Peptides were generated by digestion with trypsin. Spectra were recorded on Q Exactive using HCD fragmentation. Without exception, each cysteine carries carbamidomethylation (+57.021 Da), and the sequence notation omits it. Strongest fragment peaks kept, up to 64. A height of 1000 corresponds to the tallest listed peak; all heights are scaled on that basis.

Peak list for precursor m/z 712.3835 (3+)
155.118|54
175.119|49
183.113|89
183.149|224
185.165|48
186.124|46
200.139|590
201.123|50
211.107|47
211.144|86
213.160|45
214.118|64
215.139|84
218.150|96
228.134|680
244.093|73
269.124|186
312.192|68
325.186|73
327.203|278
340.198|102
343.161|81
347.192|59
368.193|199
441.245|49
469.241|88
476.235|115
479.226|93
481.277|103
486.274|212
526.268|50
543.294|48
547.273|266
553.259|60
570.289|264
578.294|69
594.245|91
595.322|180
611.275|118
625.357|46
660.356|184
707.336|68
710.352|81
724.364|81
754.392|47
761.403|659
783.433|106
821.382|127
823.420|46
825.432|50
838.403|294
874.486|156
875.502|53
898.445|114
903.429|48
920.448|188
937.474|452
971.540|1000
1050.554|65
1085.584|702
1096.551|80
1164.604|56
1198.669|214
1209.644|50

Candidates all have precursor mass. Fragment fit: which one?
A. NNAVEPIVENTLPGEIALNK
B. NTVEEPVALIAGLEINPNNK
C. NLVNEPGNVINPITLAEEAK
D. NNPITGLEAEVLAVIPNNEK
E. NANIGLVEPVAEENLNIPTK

Option C. Tally of matched b and y ions: 0 for A, 0 for B, 22 for C, 0 for D and 0 for E.

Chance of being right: 0.99
Matched peaks: 183.15 internal-PI-CO | 185.17 internal-LV-CO | 186.12 internal-VN-CO | 200.14 a2+ | 201.12 y2-NH3+ | 211.11 b2-NH3+ | 211.14 internal-PI | 213.16 internal-LV | 214.12 internal-VN | 215.14 internal-IT | 218.15 y2+ | 228.13 b2+ | 244.09 internal-NE | 269.12 internal-PGN | 312.19 internal-PIT | 325.19 internal-INP | 327.20 b3+ | 343.16 internal-VNE | 347.19 y3+ | 368.19 internal-PGNV | 441.25 b4+ | 476.24 y4+ | 481.28 internal-PGNVI | 486.27 y9++ | 543.29 y10++ | 547.27 y5+ | 553.26 b5-NH3+ | 570.29 b5+ | 595.32 internal-PGNVIN | 625.36 internal-PITLAE | 660.36 y6+ | 707.34 b7-NH3+ | 724.36 b7+ | 761.40 y7+ | 783.43 y15++ | 821.38 b8-NH3+ | 838.40 b8+ | 874.49 y8+ | 920.45 b9-NH3+ | 937.47 b9+ | 971.54 y9+ | 1050.55 b10+ | 1085.58 y10+ | 1164.60 b11+ | 1198.67 y11+